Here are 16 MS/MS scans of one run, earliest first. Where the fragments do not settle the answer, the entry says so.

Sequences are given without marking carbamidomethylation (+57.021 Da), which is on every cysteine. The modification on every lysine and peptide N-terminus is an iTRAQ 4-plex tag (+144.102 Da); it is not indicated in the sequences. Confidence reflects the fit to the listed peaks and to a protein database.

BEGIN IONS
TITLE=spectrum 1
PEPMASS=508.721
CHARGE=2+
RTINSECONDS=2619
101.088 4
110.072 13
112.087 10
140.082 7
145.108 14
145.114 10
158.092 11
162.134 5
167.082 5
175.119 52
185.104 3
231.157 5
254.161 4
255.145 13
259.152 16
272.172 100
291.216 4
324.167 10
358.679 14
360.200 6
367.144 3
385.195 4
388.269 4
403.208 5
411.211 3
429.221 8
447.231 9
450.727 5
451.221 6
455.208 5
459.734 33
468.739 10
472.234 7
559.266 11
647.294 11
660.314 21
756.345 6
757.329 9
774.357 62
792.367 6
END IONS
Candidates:
#1 NTSMS[Phospho]PR [99%]
Modifications: phosphorylation on S5
Cleavages seen: 5 of 6
Precursor neutral mass: 1015.427 Da
What each peak is: 112.087 R-NH3 immonium | 145.108 cleaved tag | 158.092 y1-NH3 | 175.119 y1 | 231.157 a1 | 254.161 y2-H2O | 255.145 y2-NH3 | 259.152 b1 | 272.172 y2 | 360.200 b2 | 429.221 b3-H2O | 447.231 b3 | 459.734 precursor-H3PO4++ | 472.234 y4-H3PO4 | 559.266 y5-H3PO4 | 647.294 b5-H3PO4 | 660.314 y6-H3PO4

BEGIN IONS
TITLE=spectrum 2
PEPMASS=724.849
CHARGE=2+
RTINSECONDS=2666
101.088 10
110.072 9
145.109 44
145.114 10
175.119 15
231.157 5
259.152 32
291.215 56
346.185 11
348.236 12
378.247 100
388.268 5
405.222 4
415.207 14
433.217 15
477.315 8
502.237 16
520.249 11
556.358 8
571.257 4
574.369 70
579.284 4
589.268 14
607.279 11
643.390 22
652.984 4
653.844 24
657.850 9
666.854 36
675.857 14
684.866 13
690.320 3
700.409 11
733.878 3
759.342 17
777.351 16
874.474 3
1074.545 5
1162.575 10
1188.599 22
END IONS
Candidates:
#1 NSSSSTS[Phospho]PVSK [98%]
Modifications: phosphorylation on S7
Cleavages seen: 9 of 10
Precursor neutral mass: 1447.683 Da
What each peak is: 145.109 cleaved tag | 231.157 a1 | 259.152 b1 | 291.215 y1 | 346.185 b2 | 378.247 y2 | 405.222 a3 | 415.207 b3-H2O | 433.217 b3 | 477.315 y3 | 502.237 b4-H2O | 520.249 b4 | 556.358 y4-H2O | 574.369 y4 | 579.284 a5 | 589.268 b5-H2O | 607.279 b5 | 643.390 y5-H3PO4 | 675.857 precursor-H3PO4++ | 690.320 b6-H2O | 777.351 b7-H3PO4

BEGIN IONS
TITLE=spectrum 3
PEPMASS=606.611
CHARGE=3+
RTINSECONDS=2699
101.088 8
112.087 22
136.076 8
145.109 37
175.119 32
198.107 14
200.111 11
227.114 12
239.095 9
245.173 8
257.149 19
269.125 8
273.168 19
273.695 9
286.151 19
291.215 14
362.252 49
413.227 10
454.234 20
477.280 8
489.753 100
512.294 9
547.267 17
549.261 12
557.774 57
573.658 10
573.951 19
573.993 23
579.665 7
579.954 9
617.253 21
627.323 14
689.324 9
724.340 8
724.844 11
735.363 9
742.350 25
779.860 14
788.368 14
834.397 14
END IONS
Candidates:
#1 QAS[Phospho]VDDSREEDKA [99%]
Modifications: phosphorylation on S3
Cleavages seen: 6 of 12
Precursor neutral mass: 1816.811 Da
What each peak is: 112.087 R-NH3 immonium | 145.109 cleaved tag | 245.173 a1 | 273.168 b1 | 286.151 internal-RE | 362.252 y2 | 413.227 b3-H3PO4 | 477.280 y3 | 489.753 y7++ | 512.294 b4-H3PO4 | 547.267 y8++ | 573.951 precursor-H3PO4+++ | 627.323 b5-H3PO4 | 724.340 y12-H3PO4++ | 724.844 y12-H3PO4++ M+1 | 735.363 y5 | 742.350 b6-H3PO4

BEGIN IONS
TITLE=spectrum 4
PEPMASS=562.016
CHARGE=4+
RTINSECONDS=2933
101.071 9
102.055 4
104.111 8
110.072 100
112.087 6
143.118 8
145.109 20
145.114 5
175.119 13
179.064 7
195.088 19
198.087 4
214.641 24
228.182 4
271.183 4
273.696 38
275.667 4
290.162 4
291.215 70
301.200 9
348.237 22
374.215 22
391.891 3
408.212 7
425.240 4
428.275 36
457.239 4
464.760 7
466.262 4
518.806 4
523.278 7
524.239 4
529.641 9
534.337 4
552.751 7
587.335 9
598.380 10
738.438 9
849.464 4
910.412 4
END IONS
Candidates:
#1 HGS[Phospho]AGTSGEHGLQGM[Oxidation]GLHK [80%]
#2 HGSAGTS[Phospho]GEHGLQGM[Oxidation]GLHK [5%]
Precursor neutral mass: 2244.035 Da
What each peak is for the first candidate: 101.071 Q immonium | 102.055 E immonium | 110.072 H immonium | 145.109 cleaved tag | 195.088 internal-HG | 214.641 y2++ | 271.183 y3++ | 291.215 y1 | 408.212 b3-H3PO4 | 428.275 y2 | 457.239 y7-NH3++ | 524.239 b10-H3PO4++ | 552.751 b11-H3PO4++ | 598.380 y4 | 738.438 y6-CH4SO | 910.412 b9-H3PO4

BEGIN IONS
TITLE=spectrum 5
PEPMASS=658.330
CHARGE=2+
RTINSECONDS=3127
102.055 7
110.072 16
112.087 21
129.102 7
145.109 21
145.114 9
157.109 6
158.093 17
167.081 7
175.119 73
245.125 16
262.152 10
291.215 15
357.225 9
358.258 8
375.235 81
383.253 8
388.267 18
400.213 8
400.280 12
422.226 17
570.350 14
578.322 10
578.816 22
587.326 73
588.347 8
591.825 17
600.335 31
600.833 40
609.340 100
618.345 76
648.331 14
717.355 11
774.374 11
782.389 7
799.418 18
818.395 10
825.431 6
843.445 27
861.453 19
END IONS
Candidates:
#1 VRTS[Phospho]ASDLSR [90%]
#2 VRTSAS[Phospho]DLSR [5%]
Modifications: phosphorylation on S4
Cleavages seen: 5 of 9
Precursor neutral mass: 1314.645 Da
What each peak is for the first candidate: 112.087 R-NH3 immonium | 145.109 cleaved tag | 157.109 y1-H2O | 158.093 y1-NH3 | 175.119 y1 | 245.125 y2-NH3 | 262.152 y2 | 357.225 y3-H2O | 375.235 y3 | 383.253 b2-NH3 | 400.280 b2 | 422.226 b7-H3PO4++ | 570.350 b4-H3PO4 | 609.340 precursor-H3PO4++ | 648.331 y6 | 717.355 y7-H3PO4 | 818.395 y8-H3PO4 | 843.445 b7-H3PO4

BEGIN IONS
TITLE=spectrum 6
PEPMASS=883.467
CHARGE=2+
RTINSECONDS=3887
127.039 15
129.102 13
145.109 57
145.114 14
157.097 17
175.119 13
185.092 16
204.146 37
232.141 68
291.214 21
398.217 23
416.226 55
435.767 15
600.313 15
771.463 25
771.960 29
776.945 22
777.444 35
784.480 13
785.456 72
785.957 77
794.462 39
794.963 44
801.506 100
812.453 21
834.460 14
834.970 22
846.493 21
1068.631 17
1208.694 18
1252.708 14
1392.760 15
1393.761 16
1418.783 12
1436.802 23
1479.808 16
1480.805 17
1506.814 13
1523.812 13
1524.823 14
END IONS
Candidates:
#1 SPSPSPTS[Phospho]PGSLRK [90%]
Modifications: phosphorylation on S8
Cleavages seen: 5 of 13
Precursor neutral mass: 1764.919 Da
What each peak is: 145.109 cleaved tag | 204.146 a1 | 232.141 b1 | 291.214 y1 | 398.217 b3-H2O | 416.226 b3 | 435.767 y7-H3PO4++ | 600.313 b5 | 784.480 y6-NH3 | 801.506 y6 | 1068.631 y9-H3PO4 | 1252.708 y11-H3PO4 | 1436.802 y13-H3PO4

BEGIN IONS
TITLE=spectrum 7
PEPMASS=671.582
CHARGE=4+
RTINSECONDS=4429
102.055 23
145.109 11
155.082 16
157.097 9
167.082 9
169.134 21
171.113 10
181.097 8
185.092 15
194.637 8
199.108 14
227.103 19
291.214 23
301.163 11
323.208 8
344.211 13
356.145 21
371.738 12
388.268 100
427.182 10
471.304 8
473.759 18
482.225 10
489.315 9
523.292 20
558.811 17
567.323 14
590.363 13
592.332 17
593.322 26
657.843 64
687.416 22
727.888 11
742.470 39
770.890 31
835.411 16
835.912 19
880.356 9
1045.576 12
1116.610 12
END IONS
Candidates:
#1 SSPKEEVAS[Phospho]EPEEAASPTTPK [65%]
#2 SSPKEEVASEPEEAAS[Phospho]PTTPK [30%]
Precursor neutral mass: 2682.299 Da
What each peak is for the first candidate: 102.055 E immonium | 145.109 cleaved tag | 157.097 internal-SP-CO | 167.082 internal-SP-H2O | 171.113 internal-VA | 181.097 internal-PT-H2O | 185.092 internal-SP | 194.637 y2++ | 199.108 internal-PT | 227.103 internal-EP | 291.214 y1 | 301.163 b2-H2O | 344.211 y5++ | 356.145 internal-EPE | 388.268 y2 | 427.182 internal-PEEA | 471.304 y3-H2O | 473.759 b6++ | 489.315 y3 | 523.292 b7++ | 558.811 b8++ | 590.363 y4 | 593.322 b9-H3PO4++ | 657.843 b10-H3PO4++ | 687.416 y5 | 770.890 b12-H3PO4++ | 835.411 b13-H3PO4++ | 835.912 b13-H3PO4++ M+1 | 1045.576 b7 | 1116.610 b8

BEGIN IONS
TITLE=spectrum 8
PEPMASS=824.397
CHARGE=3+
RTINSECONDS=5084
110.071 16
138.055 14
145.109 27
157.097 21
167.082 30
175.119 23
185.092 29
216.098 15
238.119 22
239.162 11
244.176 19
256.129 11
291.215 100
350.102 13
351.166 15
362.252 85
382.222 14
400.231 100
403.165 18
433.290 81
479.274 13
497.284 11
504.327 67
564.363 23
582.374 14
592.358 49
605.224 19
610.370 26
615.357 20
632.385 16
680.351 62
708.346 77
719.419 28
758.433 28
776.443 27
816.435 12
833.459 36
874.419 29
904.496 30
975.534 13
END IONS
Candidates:
#1 VSS[Phospho]PLPSPSAM[Oxidation]SDAANSQAAAK [85%]
#2 VS[Phospho]SPLPSPSAM[Oxidation]SDAANSQAAAK [15%]
Modifications: phosphorylation on S3 and oxidation on M11
Cleavages seen: 11 of 21
Precursor neutral mass: 2470.169 Da
What each peak is for the first candidate: 145.109 cleaved tag | 157.097 internal-PS-CO | 167.082 internal-PS-H2O | 185.092 internal-PS | 216.098 internal-SQ | 238.119 internal-PSA-H2O | 244.176 b1 | 256.129 internal-PSA | 291.215 y1 | 350.102 internal-M[Oxidation]SD | 362.252 y2 | 400.231 b3-H3PO4 | 403.165 internal-PSAM[Oxidation] | 433.290 y3 | 497.284 b4-H3PO4 | 504.327 y4 | 605.224 internal-PSAM[Oxidation]SD | 610.370 b5-H3PO4 | 615.357 y5-NH3 | 632.385 y5 | 680.351 a5 | 708.346 b5 | 719.419 y6 | 816.435 y7-NH3 | 833.459 y7 | 874.419 b7-H2O | 904.496 y8 | 975.534 y9

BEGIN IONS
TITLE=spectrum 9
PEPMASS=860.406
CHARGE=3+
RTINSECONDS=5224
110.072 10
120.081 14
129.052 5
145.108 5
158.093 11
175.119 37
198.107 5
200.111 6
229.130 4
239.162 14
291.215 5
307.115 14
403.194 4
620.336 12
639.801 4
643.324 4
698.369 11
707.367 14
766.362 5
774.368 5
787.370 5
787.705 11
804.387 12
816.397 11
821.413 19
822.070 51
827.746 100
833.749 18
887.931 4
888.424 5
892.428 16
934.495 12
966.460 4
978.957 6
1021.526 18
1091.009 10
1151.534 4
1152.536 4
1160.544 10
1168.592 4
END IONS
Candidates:
#1 RGVS[Phospho]GDREENSFSLNSSISSAR [85%]
Modifications: phosphorylation on S4
Cleavages seen: 8 of 21
Precursor neutral mass: 2578.196 Da
What each peak is: 120.081 F immonium | 145.108 cleaved tag | 158.093 y1-NH3 | 175.119 y1 | 229.130 y2-NH3 | 403.194 y4-NH3 | 620.336 y6 | 698.369 b6-H3PO4 | 707.367 y7 | 774.368 b13-H3PO4++ | 804.387 y8-NH3 | 821.413 y8 | 827.746 precursor-H3PO4+++ | 887.931 b15-H3PO4++ | 892.428 y16++ | 934.495 y9 | 1021.526 y10 | 1091.009 y21-H3PO4++ | 1168.592 y11

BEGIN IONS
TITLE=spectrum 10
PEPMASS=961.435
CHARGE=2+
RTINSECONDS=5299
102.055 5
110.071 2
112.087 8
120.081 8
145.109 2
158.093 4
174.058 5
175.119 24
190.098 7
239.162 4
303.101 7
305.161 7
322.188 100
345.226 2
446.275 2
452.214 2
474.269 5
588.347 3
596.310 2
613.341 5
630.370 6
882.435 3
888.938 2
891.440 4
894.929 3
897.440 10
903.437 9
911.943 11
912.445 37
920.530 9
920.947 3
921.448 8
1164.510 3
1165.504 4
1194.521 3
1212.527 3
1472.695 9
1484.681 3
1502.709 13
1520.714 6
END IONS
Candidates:
#1 SLERPSS[Phospho]SASMAGDFR [25%]
#2 SLERPSSS[Phospho]ASMAGDFR [25%]
#3 SLERPS[Phospho]SSASMAGDFR [20%]
#4 SLERPSSSAS[Phospho]MAGDFR [20%]
Precursor neutral mass: 1920.855 Da
What each peak is for the first candidate: 102.055 E immonium | 112.087 R-NH3 immonium | 120.081 F immonium | 145.109 cleaved tag | 158.093 y1-NH3 | 175.119 y1 | 305.161 y2-NH3 | 322.188 y2 | 345.226 b2 | 446.275 a3 | 474.269 b3 | 613.341 b4-NH3 | 630.370 b4 | 912.445 precursor-H3PO4++ | 1194.521 y12-H3PO4 | 1502.709 b14-H3PO4

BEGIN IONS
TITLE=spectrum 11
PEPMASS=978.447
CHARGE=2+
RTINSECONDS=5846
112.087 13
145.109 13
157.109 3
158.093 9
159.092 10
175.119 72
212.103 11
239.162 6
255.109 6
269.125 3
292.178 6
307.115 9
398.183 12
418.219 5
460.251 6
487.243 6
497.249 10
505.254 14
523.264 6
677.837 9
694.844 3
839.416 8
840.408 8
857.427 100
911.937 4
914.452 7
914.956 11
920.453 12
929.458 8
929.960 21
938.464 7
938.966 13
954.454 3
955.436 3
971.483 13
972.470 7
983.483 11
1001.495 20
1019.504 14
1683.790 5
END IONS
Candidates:
#1 FGS[Phospho]SPQRDPNWIGDR [60%]
#2 FGSS[Phospho]PQRDPNWIGDR [40%]
Precursor neutral mass: 1954.879 Da
What each peak is for the first candidate: 112.087 R-NH3 immonium | 145.109 cleaved tag | 157.109 y1-H2O | 158.093 y1-NH3 | 159.092 W immonium | 175.119 y1 | 212.103 internal-PN | 292.178 b1 | 398.183 internal-PNW | 418.219 b3-H3PO4 | 460.251 y4 | 497.249 internal-PQRD | 505.254 b4-H3PO4 | 839.416 y7-H2O | 840.408 y7-NH3 | 857.427 y7 | 929.458 precursor-H3PO4++ | 955.436 y8-NH3 | 1001.495 b8-H3PO4 | 1683.790 b14-H3PO4

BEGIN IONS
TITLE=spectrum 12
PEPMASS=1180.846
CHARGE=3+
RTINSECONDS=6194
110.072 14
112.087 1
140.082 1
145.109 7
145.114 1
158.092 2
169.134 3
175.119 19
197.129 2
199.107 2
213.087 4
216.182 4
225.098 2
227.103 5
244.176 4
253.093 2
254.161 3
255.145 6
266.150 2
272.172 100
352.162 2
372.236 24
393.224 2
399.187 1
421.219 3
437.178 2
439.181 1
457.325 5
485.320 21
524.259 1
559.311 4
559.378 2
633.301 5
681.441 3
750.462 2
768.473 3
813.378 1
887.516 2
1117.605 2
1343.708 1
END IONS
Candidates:
#1 VQIPVSHPDPEPVSDNEDDS[Phospho]YDEEVHDPR [35%]
#2 VQIPVSHPDPEPVS[Phospho]DNEDDSYDEEVHDPR [30%]
#3 VQIPVSHPDPEPVSDNEDDSY[Phospho]DEEVHDPR [25%]
Precursor neutral mass: 3539.516 Da
What each peak is for the first candidate: 110.072 H immonium | 112.087 R-NH3 immonium | 145.109 cleaved tag | 158.092 y1-NH3 | 169.134 internal-PV-CO | 175.119 y1 | 197.129 internal-PV | 199.107 internal-PE-CO | 213.087 internal-PD | 216.182 a1 | 225.098 internal-SH | 227.103 internal-PE | 244.176 b1 | 253.093 internal-HD | 254.161 y2-H2O | 255.145 y2-NH3 | 272.172 y2 | 352.162 internal-VHD | 372.236 b2 | 399.187 internal-PVSD | 421.219 internal-PVSH | 437.178 internal-SHPD | 439.181 internal-PDPE | 457.325 a3 | 485.320 b3 | 524.259 y4 | 559.311 b9++ | 633.301 internal-PVSHPD | 681.441 b5 | 750.462 b6-H2O | 768.473 b6 | 887.516 b7-H2O | 1117.605 b9 | 1343.708 b11

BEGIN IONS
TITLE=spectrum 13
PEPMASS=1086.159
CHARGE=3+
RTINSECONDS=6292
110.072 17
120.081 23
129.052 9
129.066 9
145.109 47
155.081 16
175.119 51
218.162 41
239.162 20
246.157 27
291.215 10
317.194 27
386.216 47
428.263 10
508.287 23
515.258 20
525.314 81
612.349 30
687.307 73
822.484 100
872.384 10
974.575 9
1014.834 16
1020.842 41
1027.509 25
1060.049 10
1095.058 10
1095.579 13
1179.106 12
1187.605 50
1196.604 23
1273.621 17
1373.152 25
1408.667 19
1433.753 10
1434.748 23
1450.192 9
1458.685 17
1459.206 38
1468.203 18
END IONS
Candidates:
#1 TAS[Phospho]EGDGGAAGGAGTAGGRPMSVAGS[Phospho]PLSPGPVR [80%]
#2 TAS[Phospho]EGDGGAAGGAGTAGGRPMS[Phospho]VAGSPLSPGPVR [10%]
Precursor neutral mass: 3255.455 Da
What each peak is for the first candidate: 129.066 internal-GA | 145.109 cleaved tag | 155.081 internal-PG | 175.119 y1 | 218.162 a1 | 246.157 b1 | 317.194 b2 | 386.216 b3-H3PO4 | 428.263 y4 | 508.287 y5-NH3 | 515.258 b4-H3PO4 | 525.314 y5 | 612.349 y6 | 687.307 b6-H3PO4 | 822.484 y8 | 872.384 b9-H3PO4 | 1095.058 y25-H3PO4++ | 1187.605 y28-H3PO4++ | 1273.621 y30-H3PO4++ | 1433.753 y15-H3PO4

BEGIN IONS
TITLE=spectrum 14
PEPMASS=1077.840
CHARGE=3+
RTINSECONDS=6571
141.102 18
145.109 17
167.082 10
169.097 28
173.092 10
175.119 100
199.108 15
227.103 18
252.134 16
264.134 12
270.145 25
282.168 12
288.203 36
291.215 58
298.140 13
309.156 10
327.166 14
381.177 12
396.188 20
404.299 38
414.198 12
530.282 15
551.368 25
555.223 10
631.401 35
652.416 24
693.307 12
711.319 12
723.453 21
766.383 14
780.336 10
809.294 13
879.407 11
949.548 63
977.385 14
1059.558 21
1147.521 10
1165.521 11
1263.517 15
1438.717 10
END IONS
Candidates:
#1 HSS[Phospho]TGDSVGGATPATGSVSGESEPEATFLK [35%]
#2 HS[Phospho]STGDSVGGATPATGSVSGESEPEATFLK [30%]
#3 HSST[Phospho]GDSVGGATPATGSVSGESEPEATFLK [20%]
Precursor neutral mass: 3230.498 Da
What each peak is for the first candidate: 145.109 cleaved tag | 252.134 internal-ATP-H2O | 270.145 internal-ATP | 282.168 b1 | 291.215 y1 | 298.140 internal-PEA | 327.166 internal-GATP | 404.299 y2 | 414.198 internal-PATGS | 551.368 y3 | 555.223 b10++ | 652.416 y4 | 711.319 b6-H3PO4 | 723.453 y5 | 809.294 b6 | 949.548 y7 | 977.385 b8-H2O | 1263.517 b12-H2O | 1438.717 y12

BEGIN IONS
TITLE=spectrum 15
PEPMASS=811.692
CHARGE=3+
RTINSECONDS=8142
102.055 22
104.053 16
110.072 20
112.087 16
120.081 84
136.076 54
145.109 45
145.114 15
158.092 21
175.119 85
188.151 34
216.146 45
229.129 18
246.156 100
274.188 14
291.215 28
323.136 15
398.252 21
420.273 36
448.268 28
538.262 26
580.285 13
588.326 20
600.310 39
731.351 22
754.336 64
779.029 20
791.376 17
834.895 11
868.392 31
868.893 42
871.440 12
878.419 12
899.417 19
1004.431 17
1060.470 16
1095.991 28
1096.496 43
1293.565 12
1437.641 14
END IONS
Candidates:
#1 AIS[Phospho]SDMFFGREVDSEYEAR [70%]
#2 AISS[Phospho]DMFFGREVDSEYEAR [25%]
Precursor neutral mass: 2432.054 Da
What each peak is for the first candidate: 102.055 E immonium | 104.053 M immonium | 112.087 R-NH3 immonium | 120.081 F immonium | 136.076 Y immonium | 145.109 cleaved tag | 158.092 y1-NH3 | 175.119 y1 | 188.151 a1 | 216.146 b1 | 229.129 y2-NH3 | 246.156 y2 | 398.252 b3-H3PO4 | 538.262 y4 | 600.310 b5-H3PO4 | 731.351 b6-H3PO4 | 754.336 y6 | 779.029 precursor-H3PO4+++ | 791.376 b13-H3PO4++ | 834.895 b14-H3PO4++ | 868.392 y14++ | 868.893 y14++ M+1 | 878.419 b7-H3PO4 | 899.417 b15-H3PO4++ | 1060.470 y18-H3PO4++ | 1293.565 y11-NH3

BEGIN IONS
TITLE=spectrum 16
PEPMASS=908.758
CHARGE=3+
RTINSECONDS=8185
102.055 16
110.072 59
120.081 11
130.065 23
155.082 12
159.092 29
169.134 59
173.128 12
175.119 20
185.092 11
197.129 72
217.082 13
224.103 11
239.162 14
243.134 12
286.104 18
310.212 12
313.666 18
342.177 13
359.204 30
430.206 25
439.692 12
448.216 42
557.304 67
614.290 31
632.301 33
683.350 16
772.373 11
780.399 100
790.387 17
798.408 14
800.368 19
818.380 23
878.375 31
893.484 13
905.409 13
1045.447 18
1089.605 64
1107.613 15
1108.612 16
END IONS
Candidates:
#1 ESSPSWSTDSSLEPVLPGS[Phospho]PTPSR [99%]
Modifications: phosphorylation on S19
Cleavages seen: 8 of 23
Precursor neutral mass: 2723.252 Da
What each peak is: 102.055 E immonium | 155.082 internal-PG | 159.092 W immonium | 169.134 internal-PV-CO | 175.119 y1 | 185.092 internal-SP | 197.129 internal-PV | 217.082 internal-TD | 243.134 internal-LE | 310.212 internal-PVL | 313.666 y6-H3PO4++ | 342.177 y3-NH3 | 359.204 y3 | 430.206 b3-H2O | 439.692 y8++ | 448.216 b3 | 557.304 y5 | 614.290 b5-H2O | 632.301 b5 | 683.350 y7-H3PO4 | 780.399 y8-H3PO4 | 790.387 a6 | 800.368 b6-H2O | 818.380 b6 | 878.375 y8 | 893.484 y9-H3PO4 | 905.409 b7 | 1089.605 y11-H3PO4

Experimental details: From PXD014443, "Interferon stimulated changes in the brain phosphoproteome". Sample origin: Mus musculus. The study asks how type I interferon (IFN-α) changes protein phosphorylation in the brain. Primary mouse microglia and astrocytes were treated with IFN-α for 0, 5, 15 and 30 min, and cerebella of transgenic GIFN39 mice with brain-targeted IFN-α production were compared with wild-type mice. Conditions were multiplexed with isobaric labels, and peptides were split into phospho-enriched and non-phosphorylated populations with HILIC fractionation. Conditions of this sample: material: primary astrocytes; extract: singly phosphorylated peptides; fraction: 2. The protease here was trypsin. Analysis was carried out on Q Exactive.